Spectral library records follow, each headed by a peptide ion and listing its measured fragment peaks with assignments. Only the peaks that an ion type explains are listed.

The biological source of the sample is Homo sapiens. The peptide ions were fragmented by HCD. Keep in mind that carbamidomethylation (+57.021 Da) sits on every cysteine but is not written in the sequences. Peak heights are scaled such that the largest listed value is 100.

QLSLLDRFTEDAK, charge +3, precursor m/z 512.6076
120.081 14 immonium F
129.102 71 y1-H2O
130.086 36 y1-NH3
147.113 50 y1
200.139 15 y2-H2O
201.123 17 y2-NH3
214.155 22 a2
218.150 100 y2
224.139 21 b2-H2O
225.123 7 b2-NH3
311.171 8 b3-H2O
312.153 7 b3-NH3
333.178 8 y3
433.722 7 y7^2
491.235 10 y8^2
506.603 10 prec-H2O^3
547.777 29 y9^2
593.316 5 b10-H2O^2
604.319 9 y10^2
647.835 27 y11^2
650.830 30 b11-H2O^2
1077.520 39 y9-NH3
Match confidence: 99%